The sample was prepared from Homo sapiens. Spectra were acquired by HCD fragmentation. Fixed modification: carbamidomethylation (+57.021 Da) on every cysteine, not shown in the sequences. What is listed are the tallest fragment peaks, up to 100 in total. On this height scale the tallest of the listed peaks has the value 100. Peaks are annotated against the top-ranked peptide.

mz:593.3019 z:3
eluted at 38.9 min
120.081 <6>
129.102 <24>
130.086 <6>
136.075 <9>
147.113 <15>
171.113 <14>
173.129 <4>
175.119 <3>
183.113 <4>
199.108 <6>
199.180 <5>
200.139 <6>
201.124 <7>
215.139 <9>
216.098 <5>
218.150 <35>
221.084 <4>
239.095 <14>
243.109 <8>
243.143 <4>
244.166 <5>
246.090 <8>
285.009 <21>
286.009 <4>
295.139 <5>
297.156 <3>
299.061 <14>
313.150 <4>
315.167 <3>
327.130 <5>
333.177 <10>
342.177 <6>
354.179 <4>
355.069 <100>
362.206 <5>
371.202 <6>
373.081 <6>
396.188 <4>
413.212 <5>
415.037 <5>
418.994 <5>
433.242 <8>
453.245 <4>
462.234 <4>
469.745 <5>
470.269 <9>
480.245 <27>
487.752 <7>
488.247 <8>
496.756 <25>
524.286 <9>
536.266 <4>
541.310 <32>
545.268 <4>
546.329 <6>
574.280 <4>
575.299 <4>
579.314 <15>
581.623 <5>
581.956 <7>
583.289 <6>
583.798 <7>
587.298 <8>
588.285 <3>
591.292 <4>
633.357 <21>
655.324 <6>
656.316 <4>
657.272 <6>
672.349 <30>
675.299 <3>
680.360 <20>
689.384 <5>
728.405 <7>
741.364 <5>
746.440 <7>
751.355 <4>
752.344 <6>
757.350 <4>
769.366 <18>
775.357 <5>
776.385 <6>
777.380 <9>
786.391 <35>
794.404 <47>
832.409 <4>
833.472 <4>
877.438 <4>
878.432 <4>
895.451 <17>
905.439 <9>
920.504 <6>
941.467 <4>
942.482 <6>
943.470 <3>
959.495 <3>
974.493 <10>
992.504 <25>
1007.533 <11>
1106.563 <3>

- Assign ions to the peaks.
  {"147.113": "y1 +K", "218.150": "y2 +A", "333.177": "y3 +D", "480.245": "y4 +F", "579.314": "y5 +V", "680.360": "y6 +T", "794.404": "y7 +N", "895.451": "y8 +T", "992.504": "y9 +P", "496.756": "y9^2", "243.143": "b2 +KN", "371.202": "b3 +Q", "470.269": "b4 +V", "541.310": "b5 +A", "672.349": "b6 +M", "786.391": "b7 +N", "129.102": "y1-H2O", "130.086": "y1-NH3", "200.139": "y2-H2O", "201.124": "y2-NH3", "315.167": "y3-H2O", "462.234": "y4-H2O", "776.385": "y7-H2O", "777.380": "y7-NH3", "877.438": "y8-H2O", "878.432": "y8-NH3", "974.493": "y9-H2O", "487.752": "y9-H2O^2", "488.247": "y9-NH3^2", "545.268": "y10-NH3^2", "354.179": "b3-NH3", "453.245": "b4-NH3", "524.286": "b5-NH3", "655.324": "b6-NH3", "769.366": "b7-NH3", "591.292": "b11-H2O^2", "587.298": "p-H2O^3", "171.113": "internal VA", "199.108": "internal PT", "216.098": "internal TN", "243.109": "internal NQ", "246.090": "internal MN", "295.139": "internal NPT-H2O", "313.150": "internal NPT", "342.177": "internal NQV", "413.212": "internal NQVA", "120.081": "F immonium"}

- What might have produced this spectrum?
  KNQVAMNPTNTVFDAK, 0.99

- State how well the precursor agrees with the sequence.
  Error +0.6 ppm vs. calculated m/z 593.3016.

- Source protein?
  Heat shock cognate 71 kDa protein (HSPA8, P11142), residues 56 to 71.

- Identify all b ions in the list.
  b2, b3, b4, b5, b6 and b7.

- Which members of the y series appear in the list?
  y1, y2, y3, y4, y5, y6, y7, y8 and y9.